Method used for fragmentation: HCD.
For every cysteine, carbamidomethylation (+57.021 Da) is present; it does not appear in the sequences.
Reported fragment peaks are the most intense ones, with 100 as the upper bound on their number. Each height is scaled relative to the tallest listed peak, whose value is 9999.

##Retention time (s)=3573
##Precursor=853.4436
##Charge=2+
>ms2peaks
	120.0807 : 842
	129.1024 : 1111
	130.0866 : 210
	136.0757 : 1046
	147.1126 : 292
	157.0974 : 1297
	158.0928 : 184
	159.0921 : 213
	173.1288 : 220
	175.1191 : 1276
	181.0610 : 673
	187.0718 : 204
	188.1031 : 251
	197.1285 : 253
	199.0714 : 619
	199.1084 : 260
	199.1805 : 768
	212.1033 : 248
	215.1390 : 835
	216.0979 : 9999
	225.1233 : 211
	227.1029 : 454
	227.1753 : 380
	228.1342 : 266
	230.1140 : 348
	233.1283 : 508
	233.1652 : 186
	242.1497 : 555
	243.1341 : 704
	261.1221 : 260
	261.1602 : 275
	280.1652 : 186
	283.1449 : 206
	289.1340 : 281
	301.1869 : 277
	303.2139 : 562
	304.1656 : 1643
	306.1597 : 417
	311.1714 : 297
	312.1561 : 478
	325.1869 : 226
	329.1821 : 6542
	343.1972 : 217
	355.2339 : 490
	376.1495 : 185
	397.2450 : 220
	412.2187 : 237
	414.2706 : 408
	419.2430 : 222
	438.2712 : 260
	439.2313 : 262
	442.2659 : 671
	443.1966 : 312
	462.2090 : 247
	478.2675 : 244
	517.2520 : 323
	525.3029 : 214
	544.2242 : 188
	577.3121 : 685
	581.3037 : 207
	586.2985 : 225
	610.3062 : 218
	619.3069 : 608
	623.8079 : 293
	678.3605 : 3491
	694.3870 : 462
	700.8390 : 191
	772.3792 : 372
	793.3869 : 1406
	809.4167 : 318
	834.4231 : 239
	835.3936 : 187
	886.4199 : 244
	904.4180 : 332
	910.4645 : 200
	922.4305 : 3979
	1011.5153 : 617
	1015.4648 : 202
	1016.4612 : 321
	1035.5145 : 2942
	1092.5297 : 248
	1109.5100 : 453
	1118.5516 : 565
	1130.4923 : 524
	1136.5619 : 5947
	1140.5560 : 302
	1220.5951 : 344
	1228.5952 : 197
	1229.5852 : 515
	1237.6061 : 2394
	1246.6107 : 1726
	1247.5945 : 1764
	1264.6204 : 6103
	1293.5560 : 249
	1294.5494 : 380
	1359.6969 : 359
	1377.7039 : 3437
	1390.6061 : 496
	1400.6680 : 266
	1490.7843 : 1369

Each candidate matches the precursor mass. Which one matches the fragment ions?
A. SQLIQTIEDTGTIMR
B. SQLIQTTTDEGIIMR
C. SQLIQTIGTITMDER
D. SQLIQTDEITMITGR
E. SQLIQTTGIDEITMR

A, i.e. SQLIQTIEDTGTIMR. Matched b and y ions by option: 15 for A, 11 for B, 11 for C, 11 for D and 11 for E.

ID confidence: 99%
Fragment annotation: 175.1191 = y1 | 306.1597 = y2 | 419.2430 = y3 | 577.3121 = y5 | 678.3605 = y6 | 793.3869 = y7 | 922.4305 = y8 | 1035.5145 = y9 | 1136.5619 = y10 | 1264.6204 = y11 | 1377.7039 = y12 | 1490.7843 = y13 | 216.0979 = b2 | 329.1821 = b3 | 442.2659 = b4 | 158.0928 = y1-NH3 | 289.1340 = y2-NH3 | 904.4180 = y8-H2O | 1118.5516 = y10-H2O | 1246.6107 = y11-H2O | 1247.5945 = y11-NH3 | 623.8079 = y11-H2O++ | 1359.6969 = y12-H2O | 199.0714 = b2-NH3 | 311.1714 = b3-H2O | 312.1561 = b3-NH3 | 188.1031 = a2 | 301.1869 = a3 | 414.2706 = a4 | 197.1285 = TI-H2O internal | 199.1805 = LI-CO internal | 212.1033 = QT-H2O internal | 215.1390 = TI internal | 225.1233 = IE-H2O internal | 227.1753 = LI internal | 230.1140 = QT internal | 242.1497 = QL internal | 243.1341 = IE internal | 325.1869 = IQT-H2O internal | 343.1972 = IQT internal | 355.2339 = QLI internal